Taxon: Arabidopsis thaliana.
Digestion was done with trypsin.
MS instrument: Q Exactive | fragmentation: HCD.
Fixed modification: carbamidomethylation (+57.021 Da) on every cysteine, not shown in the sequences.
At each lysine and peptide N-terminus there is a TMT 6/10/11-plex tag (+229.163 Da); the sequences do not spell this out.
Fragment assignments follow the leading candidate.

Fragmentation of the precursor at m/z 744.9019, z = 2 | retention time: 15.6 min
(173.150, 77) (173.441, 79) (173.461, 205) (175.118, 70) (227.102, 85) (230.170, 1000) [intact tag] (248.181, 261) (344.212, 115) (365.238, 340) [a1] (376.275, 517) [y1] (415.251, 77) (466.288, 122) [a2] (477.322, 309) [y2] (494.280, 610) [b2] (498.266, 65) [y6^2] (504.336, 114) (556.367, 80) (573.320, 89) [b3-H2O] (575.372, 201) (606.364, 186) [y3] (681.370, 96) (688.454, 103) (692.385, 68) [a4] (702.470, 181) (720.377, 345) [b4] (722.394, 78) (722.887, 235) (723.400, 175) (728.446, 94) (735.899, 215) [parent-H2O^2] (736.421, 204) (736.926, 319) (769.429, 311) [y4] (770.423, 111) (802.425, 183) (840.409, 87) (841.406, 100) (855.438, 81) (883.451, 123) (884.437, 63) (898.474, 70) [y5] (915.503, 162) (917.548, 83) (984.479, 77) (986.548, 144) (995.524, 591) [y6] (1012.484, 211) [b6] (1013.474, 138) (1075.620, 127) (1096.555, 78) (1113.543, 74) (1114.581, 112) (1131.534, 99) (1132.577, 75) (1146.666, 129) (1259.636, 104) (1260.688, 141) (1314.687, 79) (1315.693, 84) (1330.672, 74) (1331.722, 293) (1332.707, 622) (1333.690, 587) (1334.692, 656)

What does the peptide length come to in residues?
8 residues in total.

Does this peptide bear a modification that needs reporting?
The answer is no.

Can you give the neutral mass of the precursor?
First m/z − 1.00728, then × 2: 1487.789 Da.

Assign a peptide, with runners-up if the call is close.
YTPEYETK, probability 0.99

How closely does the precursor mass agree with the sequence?
Referenced to the computed m/z of 744.9030, the error is -1.4 ppm.

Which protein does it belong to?
Ribulose bisphosphate carboxylase large chain (rbcL, O03042), residues 25 to 32; it is shared, with other genes numbering 1.

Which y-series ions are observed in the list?
y1, y2, y3, y4, y5 and y6.

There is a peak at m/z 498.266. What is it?
m/z 498.266 is y6^2: the last 6 residues (PEYETK), charge 2+.